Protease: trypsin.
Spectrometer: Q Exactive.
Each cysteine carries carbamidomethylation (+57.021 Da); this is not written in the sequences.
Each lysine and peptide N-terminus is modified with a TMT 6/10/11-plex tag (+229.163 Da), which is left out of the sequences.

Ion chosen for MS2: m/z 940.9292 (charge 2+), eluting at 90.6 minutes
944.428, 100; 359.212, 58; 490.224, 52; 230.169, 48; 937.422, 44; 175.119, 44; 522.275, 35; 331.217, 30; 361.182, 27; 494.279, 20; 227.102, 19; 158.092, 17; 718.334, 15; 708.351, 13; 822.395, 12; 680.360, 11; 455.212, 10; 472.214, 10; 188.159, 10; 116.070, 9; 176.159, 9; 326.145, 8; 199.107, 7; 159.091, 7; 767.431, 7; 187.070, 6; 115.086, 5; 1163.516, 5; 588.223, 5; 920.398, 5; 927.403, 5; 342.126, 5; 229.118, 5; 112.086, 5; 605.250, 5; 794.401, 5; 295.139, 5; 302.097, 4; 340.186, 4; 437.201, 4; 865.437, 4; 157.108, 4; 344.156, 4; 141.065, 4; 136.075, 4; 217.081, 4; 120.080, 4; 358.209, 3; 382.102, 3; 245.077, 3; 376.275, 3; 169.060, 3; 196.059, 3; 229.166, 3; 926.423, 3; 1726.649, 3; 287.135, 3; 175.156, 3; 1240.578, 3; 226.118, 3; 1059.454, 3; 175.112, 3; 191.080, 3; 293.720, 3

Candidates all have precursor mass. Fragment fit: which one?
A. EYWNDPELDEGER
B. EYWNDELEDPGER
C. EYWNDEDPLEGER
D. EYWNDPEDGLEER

The answer is A, EYWNDPELDEGER. Matched ions (b and y): 13 for A, 9 for B, 10 for C and 10 for D.

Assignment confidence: firm
Peak annotations:
- immonium R-17, 112.086
- immonium Y, 136.075
- y1-18, 157.108
- y1-17, 158.092
- immonium W, 159.091
- int EG-18, 169.060
- y1, 175.119
- int EG, 187.070
- int PE-28, 199.107
- int DE-28, 217.081
- int PE, 227.102
- int LD, 229.118
- tag ion, 230.169
- int DE, 245.077
- y2-17, 287.135
- int DEG, 302.097
- a1, 331.217
- int PEL, 340.186
- int DPE, 342.126
- y3-17, 344.156
- b1, 359.212
- y3, 361.182
- int DPEL, 455.212
- y4-18, 472.214
- y4, 490.224
- a2, 494.279
- b2, 522.275
- y5-17, 588.223
- y5, 605.250
- a3, 680.360
- b3, 708.351
- y6, 718.334
- a4, 794.401
- b4, 822.395
- b5-17, 920.398
- y8-18, 926.423
- y8-17, 927.403
- b5, 937.422
- y8, 944.428
- y9, 1059.454
- b7, 1163.516